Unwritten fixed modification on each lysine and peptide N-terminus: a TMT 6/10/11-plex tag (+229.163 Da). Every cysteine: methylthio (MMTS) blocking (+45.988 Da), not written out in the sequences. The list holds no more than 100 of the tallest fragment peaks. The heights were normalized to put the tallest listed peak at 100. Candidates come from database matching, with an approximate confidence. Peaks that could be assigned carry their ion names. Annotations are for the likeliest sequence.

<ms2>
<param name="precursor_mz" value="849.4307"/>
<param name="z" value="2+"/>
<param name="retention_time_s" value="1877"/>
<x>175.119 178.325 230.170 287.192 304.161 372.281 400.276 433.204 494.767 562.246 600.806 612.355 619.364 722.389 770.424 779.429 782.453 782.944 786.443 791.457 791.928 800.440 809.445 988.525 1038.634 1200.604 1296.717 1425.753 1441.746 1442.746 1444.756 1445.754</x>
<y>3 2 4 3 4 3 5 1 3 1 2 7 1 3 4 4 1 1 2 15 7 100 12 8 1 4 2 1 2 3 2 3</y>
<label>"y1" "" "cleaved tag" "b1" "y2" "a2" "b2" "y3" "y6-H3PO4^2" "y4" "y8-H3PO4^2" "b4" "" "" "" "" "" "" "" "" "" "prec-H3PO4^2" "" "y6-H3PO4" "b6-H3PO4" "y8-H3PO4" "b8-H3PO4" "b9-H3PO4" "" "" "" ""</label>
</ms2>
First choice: GLPDKS[Phospho]EEER, very strong
Modified residues: phosphorylation on S6; Molecular formula: C63[13C]8H119N16[15N]2O27P; Monoisotopic mass: 1696.8439 Da; Mass error: +1.7 ppm; Share of listed intensity explained: 71%; Protein: Voltage-dependent L-type calcium channel subunit alpha-1S (Cacna1s, Q02789); Position in protein: 689-698; Taxon: Mus musculus; Residues the ladder does not order: P3-D4, K5-S6

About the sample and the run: Sampled organism(s): Mus musculus. Sample details: strain: C57BL/6J; material: quadriceps muscle; extract: TiO2 phosphopeptide enrichment (acetyl-lysine flow-through); sex: male; mixed groups: young, aged, aged + Corylin, pooled reference. Protease for the digest: trypsin. Measured on Orbitrap Fusion Lumos.